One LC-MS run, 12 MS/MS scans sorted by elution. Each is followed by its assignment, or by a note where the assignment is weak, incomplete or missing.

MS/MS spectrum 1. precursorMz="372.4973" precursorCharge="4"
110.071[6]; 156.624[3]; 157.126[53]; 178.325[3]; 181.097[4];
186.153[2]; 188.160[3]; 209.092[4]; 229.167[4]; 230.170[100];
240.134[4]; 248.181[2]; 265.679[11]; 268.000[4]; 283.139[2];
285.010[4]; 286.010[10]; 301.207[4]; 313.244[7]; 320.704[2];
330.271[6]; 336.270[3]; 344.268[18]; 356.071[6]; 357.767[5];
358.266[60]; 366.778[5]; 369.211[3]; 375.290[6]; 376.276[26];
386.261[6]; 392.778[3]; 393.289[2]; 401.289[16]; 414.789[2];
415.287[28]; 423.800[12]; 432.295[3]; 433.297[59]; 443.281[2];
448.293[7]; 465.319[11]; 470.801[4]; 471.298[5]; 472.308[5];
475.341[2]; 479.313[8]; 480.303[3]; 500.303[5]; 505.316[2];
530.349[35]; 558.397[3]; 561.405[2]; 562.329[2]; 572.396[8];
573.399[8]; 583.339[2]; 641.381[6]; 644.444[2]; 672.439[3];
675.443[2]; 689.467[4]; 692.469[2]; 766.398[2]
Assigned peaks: 230.170 = whole tag; 358.266 = b1; 433.297 = y2; 530.349 = y3; 415.287 = b3++; 376.276 = y1; 265.679 = y3++; 479.313 = b4++; 641.381 = y4-NH3; 330.271 = a1; 470.801 = b4-NH3++; 283.139 = QPG internal
Matches: {"[+229.1629]-KK[+229.1629]NQPGK[+229.1629]": "likely, 70%", "something unlisted": "unlikely, 30%"}
Precursor neutral mass: 1485.960 Da

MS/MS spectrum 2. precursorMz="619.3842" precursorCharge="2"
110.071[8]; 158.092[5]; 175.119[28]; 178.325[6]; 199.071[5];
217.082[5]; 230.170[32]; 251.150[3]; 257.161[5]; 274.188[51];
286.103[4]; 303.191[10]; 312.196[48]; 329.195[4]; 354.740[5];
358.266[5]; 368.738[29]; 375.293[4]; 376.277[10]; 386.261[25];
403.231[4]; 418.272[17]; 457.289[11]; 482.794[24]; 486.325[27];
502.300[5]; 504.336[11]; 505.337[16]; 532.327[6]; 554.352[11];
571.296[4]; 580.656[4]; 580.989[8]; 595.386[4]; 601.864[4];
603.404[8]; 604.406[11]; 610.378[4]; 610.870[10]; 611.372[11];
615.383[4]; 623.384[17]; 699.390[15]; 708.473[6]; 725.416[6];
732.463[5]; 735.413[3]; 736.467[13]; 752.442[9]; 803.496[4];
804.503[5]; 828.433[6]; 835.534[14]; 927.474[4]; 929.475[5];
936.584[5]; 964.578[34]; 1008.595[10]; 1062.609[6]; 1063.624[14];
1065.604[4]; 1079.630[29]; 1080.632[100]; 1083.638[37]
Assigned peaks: 274.188 = y2; 964.578 = b6; 230.170 = whole tag; 368.738 = b4++; 175.119 = y1; 486.325 = b2; 482.794 = b6++; 418.272 = b5++; 623.384 = b3; 835.534 = b5; 736.467 = b4; 611.372 = precursor-NH3++ isotope; 610.870 = precursor-NH3++; 752.442 = y6; 110.071 = H immonium; 708.473 = a4; 532.327 = b7++; 358.266 = b1; 936.584 = a6; 257.161 = y2-NH3; 502.300 = y4; 158.092 = y1-NH3; 615.383 = y5; 610.378 = precursor-H2O++; 595.386 = a3; 403.231 = y3; 735.413 = y6-NH3
Matches: {"[+229.1629]-KQHLVEVR": "possible, 55%", "K[+229.1629]QHLVEVR": "unlikely, 30%", "something unlisted": "unlikely, 15%"}
The peaks do not settle the modification site.
Precursor neutral mass: 1236.754 Da

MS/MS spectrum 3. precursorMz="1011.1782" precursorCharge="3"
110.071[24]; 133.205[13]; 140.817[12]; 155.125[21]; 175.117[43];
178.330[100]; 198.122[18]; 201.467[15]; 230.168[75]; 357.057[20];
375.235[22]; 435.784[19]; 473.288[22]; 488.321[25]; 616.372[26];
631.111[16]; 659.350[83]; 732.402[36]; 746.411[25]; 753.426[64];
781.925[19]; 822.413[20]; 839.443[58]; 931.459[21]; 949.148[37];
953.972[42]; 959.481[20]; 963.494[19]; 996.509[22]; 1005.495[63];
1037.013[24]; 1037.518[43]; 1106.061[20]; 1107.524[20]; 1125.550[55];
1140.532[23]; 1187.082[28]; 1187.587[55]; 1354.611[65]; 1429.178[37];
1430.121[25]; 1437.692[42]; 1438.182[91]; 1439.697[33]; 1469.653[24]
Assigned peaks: 659.350 = b4; 230.168 = whole tag; 1354.611 = y11; 753.426 = y6; 1005.495 = precursor-NH3+++; 839.443 = b10++; 1187.587 = y17++ isotope; 1125.550 = y9; 1037.518 = y15++ isotope; 175.117 = y1; 953.972 = b12++; 949.148 = y19+++; 1429.178 = b20++; 732.402 = b8++; 1187.082 = y17++; 616.372 = y5; 488.321 = y4; 1037.013 = y15++; 1469.653 = y12; 110.071 = H immonium; 473.288 = DK[+229.1629] internal; 996.509 = y8; 375.235 = y3; 1107.524 = y9-H2O; 959.481 = b6; 822.413 = b5; 963.494 = y14++; 781.925 = b9++
Matches: {"ADK[+229.1629]DYHFK[+229.1629]VDNDENEHQLSLR": "confident, 99%"}
Modified residues: a TMT 6/10/11-plex tag on K3 and a TMT 6/10/11-plex tag on K8 | Error: -2.4 ppm | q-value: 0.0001 | Precursor neutral mass: 3030.513 Da

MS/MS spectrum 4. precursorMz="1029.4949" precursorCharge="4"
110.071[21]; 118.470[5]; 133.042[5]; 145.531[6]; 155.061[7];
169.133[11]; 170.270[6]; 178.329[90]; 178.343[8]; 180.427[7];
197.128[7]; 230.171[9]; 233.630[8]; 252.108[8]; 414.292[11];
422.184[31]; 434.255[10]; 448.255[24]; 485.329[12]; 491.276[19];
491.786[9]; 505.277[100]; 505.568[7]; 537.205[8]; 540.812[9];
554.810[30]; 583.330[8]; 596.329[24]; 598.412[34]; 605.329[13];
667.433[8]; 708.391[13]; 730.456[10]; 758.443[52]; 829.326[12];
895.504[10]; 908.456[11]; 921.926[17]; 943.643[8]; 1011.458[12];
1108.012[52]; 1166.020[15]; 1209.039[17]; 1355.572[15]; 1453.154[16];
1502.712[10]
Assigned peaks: 505.277 = b7++; 1108.012 = y17++; 758.443 = b5; 598.412 = b4; 422.184 = y3; 554.810 = b8++; 596.329 = b9-H2O++; 448.255 = b6++; 110.071 = H immonium; 1209.039 = y19++; 921.926 = y13++; 1453.154 = y23++; 605.329 = b9++; 485.329 = b3; 169.133 = PV-CO internal; 414.292 = b2; 895.504 = b6; 230.171 = whole tag; 252.108 = HN internal; 537.205 = y4; 197.128 = PV internal; 133.042 = C(cam) immonium
Matches: {"[+229.1629]-AIALC[+57.0215]HNVTPVYESN[+0.9840]GVTDQAEAEK[+229.1629]QYEDSC[+57.0215]R isolated at M+1": "probable, 90%"}
Modified residues: a TMT 6/10/11-plex tag on the N-terminus, carbamidomethylation on C5, deamidation on N15, a TMT 6/10/11-plex tag on K25 and carbamidomethylation on C31 | Precursor neutral mass: 4113.950 Da (M+1 peak)

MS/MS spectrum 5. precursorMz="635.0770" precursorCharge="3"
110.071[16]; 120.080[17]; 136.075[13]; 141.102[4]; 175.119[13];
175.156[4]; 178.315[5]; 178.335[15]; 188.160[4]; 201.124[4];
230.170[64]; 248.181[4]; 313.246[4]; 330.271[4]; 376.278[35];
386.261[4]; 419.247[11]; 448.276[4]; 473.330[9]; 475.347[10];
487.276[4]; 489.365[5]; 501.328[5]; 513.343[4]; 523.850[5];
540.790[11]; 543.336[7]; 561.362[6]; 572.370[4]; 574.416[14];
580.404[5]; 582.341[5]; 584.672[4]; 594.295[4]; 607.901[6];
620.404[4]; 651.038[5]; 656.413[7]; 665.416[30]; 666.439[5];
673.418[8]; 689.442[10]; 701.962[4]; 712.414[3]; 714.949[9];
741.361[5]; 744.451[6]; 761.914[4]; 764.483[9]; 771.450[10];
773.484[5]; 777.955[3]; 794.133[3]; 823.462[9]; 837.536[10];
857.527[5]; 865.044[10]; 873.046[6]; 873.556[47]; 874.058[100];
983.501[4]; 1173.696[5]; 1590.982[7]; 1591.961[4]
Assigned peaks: 230.170 = whole tag; 376.278 = y1; 665.416 = b8++; 574.416 = y3; 475.347 = y2; 689.442 = y4; 714.949 = b9++; 764.483 = b10++; 473.330 = a2; 673.418 = b4; 656.413 = b8-H2O++; 607.901 = b7++; 744.451 = b5; 857.527 = b6; 501.328 = b2; 580.404 = y6++; 523.850 = y5++; 666.439 = y8++; 701.962 = y9++; 572.370 = b3
Matches: {"[+229.1629]-K[+72.0211]AATALK[+229.1629]DVVK[+229.1629]": "likely, 65%", "something unlisted": "unlikely, 35%"}
Precursor neutral mass: 1902.209 Da

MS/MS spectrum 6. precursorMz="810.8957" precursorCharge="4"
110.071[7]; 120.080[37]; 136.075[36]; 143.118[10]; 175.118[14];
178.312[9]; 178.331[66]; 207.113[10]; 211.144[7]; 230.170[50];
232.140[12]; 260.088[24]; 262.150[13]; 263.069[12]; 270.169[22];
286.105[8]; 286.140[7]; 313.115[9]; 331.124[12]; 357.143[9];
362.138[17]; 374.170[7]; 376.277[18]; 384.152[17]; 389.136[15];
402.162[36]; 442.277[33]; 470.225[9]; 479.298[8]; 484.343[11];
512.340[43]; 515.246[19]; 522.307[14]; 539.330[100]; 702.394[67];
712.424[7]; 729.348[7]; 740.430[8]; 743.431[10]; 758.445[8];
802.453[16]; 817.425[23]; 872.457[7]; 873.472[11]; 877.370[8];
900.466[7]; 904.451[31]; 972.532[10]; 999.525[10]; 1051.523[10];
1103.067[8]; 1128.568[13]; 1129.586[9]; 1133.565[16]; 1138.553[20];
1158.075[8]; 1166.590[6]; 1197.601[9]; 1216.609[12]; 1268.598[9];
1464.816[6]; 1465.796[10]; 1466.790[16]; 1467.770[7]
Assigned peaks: 539.330 = y5; 702.394 = y6; 230.170 = whole tag; 512.340 = PGK[+229.1629] internal; 120.080 = F immonium; 136.075 = Y immonium; 402.162 = b5; 442.277 = y4; 904.451 = y8; 260.088 = b3; 817.425 = y7; 270.169 = y5++; 1138.553 = y10; 515.246 = b6; 384.152 = b5-H2O; 362.138 = VDM[+15.9949] internal; 1133.565 = y18++; 522.307 = y5-NH3; 175.118 = y1; 263.069 = DM[+15.9949] internal; 232.140 = y2; 331.124 = b4; 1051.523 = y9; 313.115 = b4-H2O; 740.430 = PGK[+229.1629]PM internal; 729.348 = b8; 211.144 = PL internal; 374.170 = a5; 900.466 = PGK[+229.1629]PMC[+57.0215] internal
Matches: {"SGDAAIVDM[+15.9949]VPGK[+229.1629]PMC[+57.0215]VESFSDYPPLGR": "probable, 90%"}
Modified residues: oxidation on M9, a TMT 6/10/11-plex tag on K13 and carbamidomethylation on C16 | Error: +1.0 ppm | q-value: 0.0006 | Precursor neutral mass: 3239.554 Da

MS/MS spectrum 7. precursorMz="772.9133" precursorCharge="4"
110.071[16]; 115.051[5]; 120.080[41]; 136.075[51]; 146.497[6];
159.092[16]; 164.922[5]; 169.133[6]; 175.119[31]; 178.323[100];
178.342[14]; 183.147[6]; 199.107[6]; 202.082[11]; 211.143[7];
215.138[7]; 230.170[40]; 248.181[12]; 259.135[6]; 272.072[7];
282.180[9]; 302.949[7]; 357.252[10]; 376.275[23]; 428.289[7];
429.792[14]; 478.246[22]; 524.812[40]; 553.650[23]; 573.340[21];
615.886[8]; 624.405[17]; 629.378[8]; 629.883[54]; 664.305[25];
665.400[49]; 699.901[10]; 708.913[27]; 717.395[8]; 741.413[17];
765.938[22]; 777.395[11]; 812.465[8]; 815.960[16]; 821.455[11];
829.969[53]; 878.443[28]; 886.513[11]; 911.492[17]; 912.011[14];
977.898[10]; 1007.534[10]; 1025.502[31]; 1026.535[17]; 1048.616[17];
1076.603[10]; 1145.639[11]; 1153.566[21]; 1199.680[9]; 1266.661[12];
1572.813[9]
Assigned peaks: 629.883 = b7++; 829.969 = b11++; 136.075 = Y immonium; 665.400 = b8++; 120.080 = F immonium; 524.812 = b5++; 230.170 = whole tag; 1025.502 = y9; 175.119 = y1; 878.443 = y8; 708.913 = b9++; 664.305 = y6; 478.246 = y4; 765.938 = b10++; 573.340 = b6++; 1153.566 = y10; 911.492 = b12++; 1048.616 = b5; 1266.661 = y11; 202.082 = SN internal; 821.455 = b11-NH3++; 777.395 = y7; 699.901 = b9-H2O++; 282.180 = PLA internal; 215.138 = TL internal; 211.143 = PL internal
Matches: {"[+229.1629]-K[+229.1629]QFGEPLASNQYLQFTLADMATR isolated at M+1": "confident, 99%"}
Modified residues: a TMT 6/10/11-plex tag on the N-terminus and a TMT 6/10/11-plex tag on K1 | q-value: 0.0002 | Precursor neutral mass: 3087.624 Da (M+1 peak)

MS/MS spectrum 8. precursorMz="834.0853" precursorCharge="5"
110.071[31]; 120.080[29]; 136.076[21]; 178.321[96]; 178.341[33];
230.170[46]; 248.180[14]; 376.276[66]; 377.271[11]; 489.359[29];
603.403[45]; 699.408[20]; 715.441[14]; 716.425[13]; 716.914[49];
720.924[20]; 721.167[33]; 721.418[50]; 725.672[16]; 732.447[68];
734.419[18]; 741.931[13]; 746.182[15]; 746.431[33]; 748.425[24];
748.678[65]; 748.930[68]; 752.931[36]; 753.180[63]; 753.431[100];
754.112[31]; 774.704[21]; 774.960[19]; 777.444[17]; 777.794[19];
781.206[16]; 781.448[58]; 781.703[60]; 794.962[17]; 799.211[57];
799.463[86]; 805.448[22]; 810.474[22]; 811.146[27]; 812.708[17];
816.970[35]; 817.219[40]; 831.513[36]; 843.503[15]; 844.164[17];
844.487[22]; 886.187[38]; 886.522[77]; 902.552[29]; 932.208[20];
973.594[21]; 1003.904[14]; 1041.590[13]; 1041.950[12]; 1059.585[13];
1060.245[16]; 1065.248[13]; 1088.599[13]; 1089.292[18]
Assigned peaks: 886.522 = b6; 732.447 = y4; 376.276 = y1; 230.170 = whole tag; 603.403 = y3; 886.187 = b18+++; 831.513 = y5; 746.431 = y12-H2O++; 110.071 = H immonium; 902.552 = y6; 489.359 = y2; 844.487 = b11++; 810.474 = b16+++; 973.594 = y7; 843.503 = b17+++; 715.441 = b13+++
Matches: {"[+229.1629]-QSINTIESLK[+229.1629]DVK[+229.1629]DAVVQHSQLAAAVENLK[+229.1629] isolated at M+1": "probable, 90%"}
Modified residues: a TMT 6/10/11-plex tag on the N-terminus, a TMT 6/10/11-plex tag on K10, a TMT 6/10/11-plex tag on K13 and a TMT 6/10/11-plex tag on K30 | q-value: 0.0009 | Precursor neutral mass: 4165.390 Da (M+1 peak)

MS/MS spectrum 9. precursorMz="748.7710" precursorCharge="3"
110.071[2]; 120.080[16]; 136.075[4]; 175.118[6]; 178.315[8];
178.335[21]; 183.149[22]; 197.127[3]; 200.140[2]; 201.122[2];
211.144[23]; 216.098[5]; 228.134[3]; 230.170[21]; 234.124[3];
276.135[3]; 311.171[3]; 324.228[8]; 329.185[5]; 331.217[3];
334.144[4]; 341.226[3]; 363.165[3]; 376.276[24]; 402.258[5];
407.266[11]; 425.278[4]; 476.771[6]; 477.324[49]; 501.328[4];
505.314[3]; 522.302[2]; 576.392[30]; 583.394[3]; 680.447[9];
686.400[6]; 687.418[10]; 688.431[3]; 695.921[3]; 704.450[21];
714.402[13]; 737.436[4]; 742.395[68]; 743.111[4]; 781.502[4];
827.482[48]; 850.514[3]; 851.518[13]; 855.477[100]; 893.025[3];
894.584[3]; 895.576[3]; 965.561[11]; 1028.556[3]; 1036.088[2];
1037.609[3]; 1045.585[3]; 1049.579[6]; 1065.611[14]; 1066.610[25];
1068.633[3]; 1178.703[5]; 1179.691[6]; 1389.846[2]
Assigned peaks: 855.477 = b7; 742.395 = b6; 477.324 = y2; 827.482 = a7; 576.392 = y3; 1066.610 = y7; 376.276 = y1; 211.144 = IP internal; 183.149 = IP-CO internal; 704.450 = y4; 230.170 = whole tag; 120.080 = F immonium; 1065.611 = b9; 851.518 = y5; 714.402 = a6; 965.561 = y6; 687.418 = y4-NH3; 324.228 = IPL internal; 1049.579 = y7-NH3; 1179.691 = y8; 216.098 = TN internal; 402.258 = b2; 1178.703 = b10; 329.185 = LTN internal; 425.278 = PLLT internal; 501.328 = b3; 311.171 = LTN-H2O internal; 228.134 = QV internal; 363.165 = TNF internal; 331.217 = b1; 276.135 = FQ internal; 200.140 = QV-CO internal; 201.122 = VT internal
Matches: {"[+229.1629]-TAVD[-18.0106]SGIPLLTNFQVTK[+229.1629]": "possible, 60%", "[+229.1629]-TAVDS[-18.0106]GIPLLTNFQVTK[+229.1629]": "unlikely, 25%"}
The peaks do not settle the modification site.
Precursor neutral mass: 2243.291 Da

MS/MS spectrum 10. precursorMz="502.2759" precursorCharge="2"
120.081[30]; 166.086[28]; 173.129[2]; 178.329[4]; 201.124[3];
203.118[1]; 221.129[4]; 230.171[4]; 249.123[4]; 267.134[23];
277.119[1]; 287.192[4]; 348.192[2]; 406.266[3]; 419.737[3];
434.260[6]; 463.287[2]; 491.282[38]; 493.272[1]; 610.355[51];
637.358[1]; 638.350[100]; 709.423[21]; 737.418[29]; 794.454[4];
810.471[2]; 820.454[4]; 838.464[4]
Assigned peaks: 638.350 = b4; 610.355 = a4; 491.282 = b3; 120.081 = F immonium; 737.418 = b5; 166.086 = y1; 267.134 = y2; 709.423 = a5; 434.260 = b2; 838.464 = b6; 249.123 = y2-H2O; 820.454 = b6-H2O; 287.192 = b1; 230.171 = whole tag; 201.124 = VT internal; 406.266 = a2; 810.471 = a6; 348.192 = y3-H2O; 463.287 = a3; 173.129 = VT-CO internal; 493.272 = precursor-H2O++
Matches: {"[+229.1629]-GFGFVTF": "confident, 99%"}
Modified residues: a TMT 6/10/11-plex tag on the N-terminus | Error: -0.5 ppm | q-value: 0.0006 | Precursor neutral mass: 1002.537 Da

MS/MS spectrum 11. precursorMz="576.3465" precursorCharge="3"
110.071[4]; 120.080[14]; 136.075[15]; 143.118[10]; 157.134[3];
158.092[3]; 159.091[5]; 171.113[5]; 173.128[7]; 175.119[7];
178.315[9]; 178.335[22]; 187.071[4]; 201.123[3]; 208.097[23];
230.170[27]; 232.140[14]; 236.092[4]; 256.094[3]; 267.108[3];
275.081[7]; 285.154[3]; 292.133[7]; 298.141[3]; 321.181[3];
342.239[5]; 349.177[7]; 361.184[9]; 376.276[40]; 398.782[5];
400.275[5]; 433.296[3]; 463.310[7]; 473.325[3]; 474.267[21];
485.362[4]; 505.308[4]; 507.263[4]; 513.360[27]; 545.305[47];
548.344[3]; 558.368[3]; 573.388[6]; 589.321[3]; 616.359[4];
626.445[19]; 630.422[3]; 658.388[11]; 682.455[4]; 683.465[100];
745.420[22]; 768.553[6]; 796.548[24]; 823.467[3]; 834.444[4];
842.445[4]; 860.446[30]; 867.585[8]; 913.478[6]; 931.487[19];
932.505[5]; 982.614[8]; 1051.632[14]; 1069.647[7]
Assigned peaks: 683.465 = b5; 545.305 = y5; 860.446 = y8; 230.170 = whole tag; 513.360 = b3; 796.548 = b6; 745.420 = y7; 474.267 = y4; 931.487 = y9; 626.445 = b4; 1051.632 = b9-H2O; 232.140 = y2; 658.388 = y6; 143.118 = GL-CO internal; 361.184 = y3; 982.614 = b8; 867.585 = b7; 1069.647 = b9; 175.119 = y1; 173.128 = SL-CO internal; 768.553 = a6; 913.478 = y9-H2O; 171.113 = GL internal; 400.275 = b2; 485.362 = a3; 187.071 = AN[+0.9840] internal; 201.123 = SL internal; 321.181 = y6-NH3++; 158.092 = y1-NH3
Matches: {"[+229.1629]-LGLLGLAN[+0.9840]SLAIEGR": "confident, 99%"}
Modified residues: a TMT 6/10/11-plex tag on the N-terminus and deamidation on N8 | Error: -0.9 ppm | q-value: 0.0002 | Precursor neutral mass: 1726.018 Da

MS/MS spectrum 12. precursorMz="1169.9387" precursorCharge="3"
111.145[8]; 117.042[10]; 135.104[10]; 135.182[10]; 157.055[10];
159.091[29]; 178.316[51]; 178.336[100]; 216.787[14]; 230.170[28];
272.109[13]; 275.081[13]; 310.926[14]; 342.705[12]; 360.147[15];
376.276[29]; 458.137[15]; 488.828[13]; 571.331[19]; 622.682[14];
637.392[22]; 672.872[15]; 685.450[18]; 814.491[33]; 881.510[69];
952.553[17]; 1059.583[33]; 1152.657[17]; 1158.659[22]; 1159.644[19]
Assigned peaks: 881.510 = y6; 1059.583 = b9; 814.491 = b6; 159.091 = W immonium; 376.276 = y1; 230.170 = whole tag; 1158.659 = b10; 637.392 = y4; 685.450 = b5; 952.553 = y7
Matches: {"[+229.1629]-LASALESGTVWINC[+57.0215]YN[+0.9840]ALYAQAPFGGFK[+229.1629]": "possible, 40%", "[+229.1629]-LASALESGTVWIN[+0.9840]C[+57.0215]YNALYAQAPFGGFK[+229.1629]": "possible, 40%", "[+229.1629]-LASALESGTVWINC[+57.0215]YNALYAQ[+0.9840]APFGGFK[+229.1629]": "unlikely, 10%"}
Precursor neutral mass: 3506.794 Da

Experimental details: The sample was taken from Homo sapiens. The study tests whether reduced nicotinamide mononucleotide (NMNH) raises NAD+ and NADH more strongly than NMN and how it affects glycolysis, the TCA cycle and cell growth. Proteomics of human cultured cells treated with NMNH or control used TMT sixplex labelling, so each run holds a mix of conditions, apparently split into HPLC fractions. Proteins extracted in 8 M urea, reduced, alkylated, trypsin digested 14 h, TMT sixplex labelled, pooled, desalted, HPLC fractionated; nano-LC-MS/MS on Orbitrap Fusion Lumos in data-dependent acquisition. Sample conditions: material: cultured cells. Digestion enzyme: trypsin. Fragmentation was carried out by HCD, with Orbitrap Fusion Lumos as the instrument.